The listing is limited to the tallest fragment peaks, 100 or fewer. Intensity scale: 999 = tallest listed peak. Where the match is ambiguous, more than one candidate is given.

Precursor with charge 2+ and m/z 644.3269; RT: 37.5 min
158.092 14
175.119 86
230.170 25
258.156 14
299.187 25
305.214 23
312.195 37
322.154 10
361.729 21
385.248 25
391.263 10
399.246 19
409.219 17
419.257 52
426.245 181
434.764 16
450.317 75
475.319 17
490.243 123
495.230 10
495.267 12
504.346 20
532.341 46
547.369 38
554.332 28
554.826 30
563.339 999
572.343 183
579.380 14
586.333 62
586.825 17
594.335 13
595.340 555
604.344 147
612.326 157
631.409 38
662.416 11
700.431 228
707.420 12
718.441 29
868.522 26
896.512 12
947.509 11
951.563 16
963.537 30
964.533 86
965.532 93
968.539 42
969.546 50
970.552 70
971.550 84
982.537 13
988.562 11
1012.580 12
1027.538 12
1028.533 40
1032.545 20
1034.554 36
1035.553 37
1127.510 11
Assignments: 158.092 is y1-17, 175.119 is y1, 258.156 is y2-64, 305.214 is cleaved tag, 322.154 is y2, 391.263 is a1, 419.257 is b1, 426.245 is y4-64, 490.243 is y4, 504.346 is a2, 532.341 is b2, 595.340 is precursor-98(2+), 612.326 is precursor-64(2+), 631.409 is b3, 700.431 is b4-98, 868.522 is b6-98
Top hit: [+304.2071]-NLVS[+79.9663]PAM[+15.9949]R
Assignment confidence: near certain, 99%
Other possibilities: none in contention
PTMs: a TMTpro tag on the N-terminus, phosphorylation on S4 and oxidation on M7 | Calculated mass: 1286.6379 Da | Precursor error: +1.1 ppm | Protein: Nuclear receptor coactivator 6 (NCOA6, Q14686) | Location: 1478-1485 | Residues whose order the peaks leave open: P5-A6

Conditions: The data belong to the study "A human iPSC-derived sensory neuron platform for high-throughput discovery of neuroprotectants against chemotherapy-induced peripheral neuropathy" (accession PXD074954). The specimen is from Homo sapiens. The study builds a human iPSC-derived sensory neuron model of paclitaxel-induced axon degeneration and screens kinase inhibitors for neuroprotection, identifying STE20 kinases (MAP4K4, MINK1, TNIK) as targets. This dataset holds the 24 high-pH reversed-phase fractions of one TMTpro 18plex phosphoproteome multiplex, in which the compared conditions are mixed within each run. Experimental condition: run type: fraction series; extract: Fe-NTA phosphopeptide enrichment; fraction: 4. Digested with trypsin. The instrument was Orbitrap Ascend, and the fragmentation method was HCD.